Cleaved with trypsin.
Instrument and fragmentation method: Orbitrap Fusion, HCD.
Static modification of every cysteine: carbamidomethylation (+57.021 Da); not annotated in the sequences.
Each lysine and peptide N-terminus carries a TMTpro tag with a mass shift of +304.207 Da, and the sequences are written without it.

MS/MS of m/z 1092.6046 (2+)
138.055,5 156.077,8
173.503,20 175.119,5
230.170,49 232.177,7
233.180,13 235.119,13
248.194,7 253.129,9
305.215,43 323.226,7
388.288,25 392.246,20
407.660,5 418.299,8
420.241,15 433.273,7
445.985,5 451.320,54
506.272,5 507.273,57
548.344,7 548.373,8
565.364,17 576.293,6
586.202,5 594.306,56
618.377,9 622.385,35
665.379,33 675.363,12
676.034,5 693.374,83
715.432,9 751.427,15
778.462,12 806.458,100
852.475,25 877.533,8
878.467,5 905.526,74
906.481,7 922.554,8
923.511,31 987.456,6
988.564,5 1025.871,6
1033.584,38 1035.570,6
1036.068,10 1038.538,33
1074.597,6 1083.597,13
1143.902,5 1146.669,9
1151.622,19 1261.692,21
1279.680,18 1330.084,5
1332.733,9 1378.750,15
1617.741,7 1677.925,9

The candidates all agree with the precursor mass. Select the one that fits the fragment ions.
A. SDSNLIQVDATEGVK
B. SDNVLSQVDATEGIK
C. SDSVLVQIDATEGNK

C.

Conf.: 0.99
Fragment ions:
m/z 305.215: tag ion
m/z 392.246: b1
m/z 451.320: y1
m/z 507.273: b2
m/z 565.364: y2
m/z 576.293: b3-18
m/z 594.306: b3
m/z 622.385: y3
m/z 665.379: a4
m/z 675.363: b4-18
m/z 693.374: b4
m/z 751.427: y4
m/z 778.462: a5
m/z 806.458: b5
m/z 852.475: y5
m/z 877.533: a6
m/z 905.526: b6
m/z 906.481: y6-17
m/z 923.511: y6
m/z 1033.584: b7
m/z 1038.538: y7
m/z 1083.597: parent-18^2
m/z 1146.669: b8
m/z 1151.622: y8
m/z 1261.692: b9
m/z 1279.680: y9
m/z 1332.733: b10
m/z 1378.750: y10
m/z 1677.925: y13